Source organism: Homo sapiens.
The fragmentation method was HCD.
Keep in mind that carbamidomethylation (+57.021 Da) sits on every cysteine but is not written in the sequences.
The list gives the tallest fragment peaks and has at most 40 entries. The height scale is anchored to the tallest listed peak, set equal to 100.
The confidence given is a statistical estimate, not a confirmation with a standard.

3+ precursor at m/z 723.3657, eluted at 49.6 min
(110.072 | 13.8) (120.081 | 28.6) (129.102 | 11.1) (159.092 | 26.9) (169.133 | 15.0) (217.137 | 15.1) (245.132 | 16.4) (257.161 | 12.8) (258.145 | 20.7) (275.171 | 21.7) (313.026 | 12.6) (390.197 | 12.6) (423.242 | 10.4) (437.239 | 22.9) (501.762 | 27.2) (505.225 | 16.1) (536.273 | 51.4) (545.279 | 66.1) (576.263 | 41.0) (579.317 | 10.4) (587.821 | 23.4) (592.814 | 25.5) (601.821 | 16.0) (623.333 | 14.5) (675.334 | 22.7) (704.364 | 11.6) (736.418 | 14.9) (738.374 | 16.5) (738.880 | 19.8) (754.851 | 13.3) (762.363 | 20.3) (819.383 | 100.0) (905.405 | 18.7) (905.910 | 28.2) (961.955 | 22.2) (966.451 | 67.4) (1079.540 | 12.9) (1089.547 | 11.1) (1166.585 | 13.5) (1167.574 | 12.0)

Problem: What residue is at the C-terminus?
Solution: K = lysine.

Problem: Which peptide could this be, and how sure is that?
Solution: VSWHLLHESLFGSVADDQK
How sure: 99%

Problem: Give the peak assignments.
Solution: 819.383 is y8 | 966.451 is y9 | 545.279 is b9^2 | 536.273 is b9-18^2 | 576.263 is y5 | 120.081 is imm(F) | 501.762 is b8^2 | 159.092 is imm(W) | 592.814 is b10-18^2 | 437.239 is b7^2 | 675.334 is y6 | 275.171 is y2 | 258.145 is y2-17 | 762.363 is y7 | 738.880 is b13-18^2 isotope | 738.374 is b13-18^2 | 505.225 is y4 | 601.821 is b10^2 | 736.418 is b6 | 623.333 is b5 | 110.072 is imm(H) | 1079.540 is y10 | 257.161 is y2-18 | 390.197 is y3 | 1089.547 is b9 | 129.102 is y1-18

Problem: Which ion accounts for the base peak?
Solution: m/z 819.383 = y8; the last 8 residues (GSVADDQK), charge 1+.

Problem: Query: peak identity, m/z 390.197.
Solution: Identity of m/z 390.197: y3 - the last 3 residues (DQK), charge 1+.

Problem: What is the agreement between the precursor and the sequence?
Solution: Theoretical m/z 723.3639; mass error +2.5 ppm.

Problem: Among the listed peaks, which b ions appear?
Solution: b5, b6, b7, b8, b9 and b10.